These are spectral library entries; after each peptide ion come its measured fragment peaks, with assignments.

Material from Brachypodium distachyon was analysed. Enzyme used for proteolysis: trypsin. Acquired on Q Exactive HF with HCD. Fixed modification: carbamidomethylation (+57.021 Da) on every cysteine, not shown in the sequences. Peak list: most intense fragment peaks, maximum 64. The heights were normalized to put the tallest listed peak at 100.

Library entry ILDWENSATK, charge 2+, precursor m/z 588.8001
199.181; 100 a2 / 950.421; 80 y8 / 835.394; 28 y7 / 227.176; 27 b2 / 129.102; 25 y1-H2O / 159.092; 20 imm W / 1063.506; 20 y9 / 649.315; 20 y6 /
136.076; 16 / 147.113; 16 y1 / 520.273; 14 y5 / 214.891; 13 / 342.203; 12 b3 / 130.086; 11 y1-NH3 / 274.119; 11 int(DW-CO) / 175.119; 10 /
406.229; 9 y4 / 120.081; 8 / 302.114; 7 int(DW) / 248.160; 7 y2 / 560.338; 7 / 933.395; 6 y8-NH3 / 319.199; 6 y3 / 556.275; 6 /
229.118; 5 int(LD) / 171.113; 5 / 201.123; 5 int(LD-CO) / 932.409; 5 y8-H2O / 556.768; 4 / 302.665; 4 / 631.301; 4 y6-H2O / 130.065; 4 /
143.118; 4 / 215.139; 4 / 751.348; 3 / 431.156; 3 int(DWE) / 145.097; 3 int(AT-CO) / 173.092; 3 int(AT) / 477.214; 3 / 110.072; 3 /
185.165; 3 / 185.092; 3 / 837.387; 3 / 779.343; 3 / 264.081; 3 / 333.193; 3 / 155.082; 3 int(AT-H2O) / 856.362; 2 /
228.136; 2 / 185.128; 2 / 273.120; 2 int(NSA) / 818.368; 2 y7-NH3 / 118.069; 2 / 244.165; 2 / 157.097; 2 / 409.688; 2 y7-NH3(2+) /
272.171; 2 / 292.076; 2 / 230.150; 2 y2-H2O / 197.103; 2 / 183.112; 2 / 213.087; 2 / 937.423; 2 / 284.103; 2
Estimated confidence: 99%